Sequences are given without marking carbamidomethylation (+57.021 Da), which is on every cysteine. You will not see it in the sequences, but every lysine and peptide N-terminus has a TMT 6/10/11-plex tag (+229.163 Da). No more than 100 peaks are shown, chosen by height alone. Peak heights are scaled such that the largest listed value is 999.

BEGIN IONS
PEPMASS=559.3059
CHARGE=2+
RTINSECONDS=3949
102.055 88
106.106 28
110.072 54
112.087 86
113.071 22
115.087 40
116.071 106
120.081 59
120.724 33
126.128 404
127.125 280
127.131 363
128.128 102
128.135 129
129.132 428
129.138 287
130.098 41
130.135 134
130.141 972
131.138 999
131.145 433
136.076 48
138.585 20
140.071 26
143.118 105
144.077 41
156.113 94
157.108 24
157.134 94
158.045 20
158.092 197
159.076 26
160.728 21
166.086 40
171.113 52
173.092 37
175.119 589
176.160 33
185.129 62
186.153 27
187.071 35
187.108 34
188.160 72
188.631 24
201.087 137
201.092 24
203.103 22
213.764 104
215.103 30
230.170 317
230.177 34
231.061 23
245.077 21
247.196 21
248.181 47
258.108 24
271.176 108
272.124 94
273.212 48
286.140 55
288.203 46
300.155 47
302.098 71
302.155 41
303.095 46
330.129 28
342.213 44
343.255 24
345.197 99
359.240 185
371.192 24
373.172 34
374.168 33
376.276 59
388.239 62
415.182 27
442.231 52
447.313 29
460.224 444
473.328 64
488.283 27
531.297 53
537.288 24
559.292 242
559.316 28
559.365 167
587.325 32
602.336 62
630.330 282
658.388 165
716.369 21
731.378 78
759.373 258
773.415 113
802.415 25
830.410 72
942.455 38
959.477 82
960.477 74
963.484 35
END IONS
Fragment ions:
175.119: y1
288.203: y2
359.240: y3
488.283: y4
658.388: y6
773.415: y7
345.197: b1
460.224: b2
630.330: b4
759.373: b5
830.410: b6
157.108: y1-18
158.092: y1-17
271.176: y2-17
342.213: y3-17
531.297: a3
602.336: a4
731.378: a5
802.415: a6
143.118: int. VA-28
157.134: int. AL-28
171.113: int. VA
173.092: int. AE-28
185.129: int. AL
187.108: int. DV-28
201.087: int. AE
215.103: int. DV
272.124: int. AEA
286.140: int. DVA
300.155: int. VAE
371.192: int. VAEA
415.182: int. DVAE
102.055: immonium E
112.087: immonium R-17
230.170: tag ion
126.128: reporter ion
127.125: reporter ion
127.131: reporter ion
128.128: reporter ion
128.135: reporter ion
129.132: reporter ion
129.138: reporter ion
130.135: reporter ion
130.141: reporter ion
131.138: reporter ion
131.145: reporter ion
First choice: DDVAEALR (very high, 99%)
Mods: only the fixed ones
Error: -0.5 ppm
Matched intensity: 77%
Bond coverage: 6 of 7
Protein match: DNA replication licensing factor Mcm7 (Mcm7, Q9XYU0)
Organism: Drosophila melanogaster
Measured neutral mass: 1116.597 Da
Order not fixed by the main ion series: V3-A4

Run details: Source species: Drosophila melanogaster. iPOND (isolation of proteins on nascent DNA) coupled to TMT quantitative proteomics was used to identify replication fork-associated proteins in post-MZT Drosophila embryos and cultured S2 cells. EdU pulse-labelled samples were compared with thymidine chase controls across biological replicates multiplexed in one TMT experiment per system. Sample conditions: material: whole embryos; time: 3-5 h after egg laying (post-MZT); extract: iPOND streptavidin pull-down of EdU-labelled nascent chromatin; multiplexed conditions: EdU pulse and thymidine chase replicates. Proteins were subjected to digestion with trypsin. Fragmentation used: HCD.